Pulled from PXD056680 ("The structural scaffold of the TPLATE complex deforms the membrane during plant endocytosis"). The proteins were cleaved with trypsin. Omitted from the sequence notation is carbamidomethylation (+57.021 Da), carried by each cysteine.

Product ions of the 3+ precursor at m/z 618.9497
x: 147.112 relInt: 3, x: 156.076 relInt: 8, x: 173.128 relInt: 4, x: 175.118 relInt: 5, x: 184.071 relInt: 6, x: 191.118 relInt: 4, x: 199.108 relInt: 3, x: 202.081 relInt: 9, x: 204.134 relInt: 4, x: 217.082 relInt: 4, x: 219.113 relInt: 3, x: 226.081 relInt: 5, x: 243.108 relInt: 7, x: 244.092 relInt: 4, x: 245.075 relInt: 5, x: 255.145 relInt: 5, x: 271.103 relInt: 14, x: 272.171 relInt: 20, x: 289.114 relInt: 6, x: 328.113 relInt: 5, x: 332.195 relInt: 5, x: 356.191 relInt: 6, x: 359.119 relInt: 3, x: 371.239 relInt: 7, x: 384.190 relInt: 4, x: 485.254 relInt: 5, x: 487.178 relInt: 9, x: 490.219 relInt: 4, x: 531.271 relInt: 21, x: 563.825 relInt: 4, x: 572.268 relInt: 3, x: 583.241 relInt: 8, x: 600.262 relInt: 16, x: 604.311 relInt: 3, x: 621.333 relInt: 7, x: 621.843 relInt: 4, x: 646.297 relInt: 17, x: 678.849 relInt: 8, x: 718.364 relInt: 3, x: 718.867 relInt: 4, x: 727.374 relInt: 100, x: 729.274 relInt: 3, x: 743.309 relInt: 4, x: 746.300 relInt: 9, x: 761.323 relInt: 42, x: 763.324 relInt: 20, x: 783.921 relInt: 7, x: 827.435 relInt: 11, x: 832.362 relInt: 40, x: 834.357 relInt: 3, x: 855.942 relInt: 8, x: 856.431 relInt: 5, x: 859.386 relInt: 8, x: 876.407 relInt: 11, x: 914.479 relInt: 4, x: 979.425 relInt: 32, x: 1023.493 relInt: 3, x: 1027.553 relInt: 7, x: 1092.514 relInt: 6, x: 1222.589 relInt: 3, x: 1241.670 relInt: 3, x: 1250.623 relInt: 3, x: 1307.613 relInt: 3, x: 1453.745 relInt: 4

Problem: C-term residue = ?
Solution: Residue: arginine (R).

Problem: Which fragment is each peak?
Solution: 175.12: y1 | 191.12: internal FA-28 | 217.08: a2 | 219.11: internal FA | 226.08: internal EN-18 | 243.11: internal NQ | 244.09: internal EN | 245.08: b2 | 255.15: y2-17 | 272.17: y2 | 332.20: internal IFA | 356.19: internal NQL | 359.12: b3 | 371.24: y3 | 487.18: b4 | 490.22: y8^2+ | 531.27: y4 | 572.27: a5 | 583.24: b5-17 | 600.26: b5 | 646.30: y5 | 743.31: y6-18 | 746.30: b6-17 | 761.32: y6 | 763.32: b6 | 832.36: y7 | 859.39: b7-17 | 876.41: b7 | 979.43: y8 | 1092.51: y9

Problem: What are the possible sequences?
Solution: DENQLYIFADDCVPR
Estimated probability: 99%

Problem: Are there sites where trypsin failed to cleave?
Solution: No.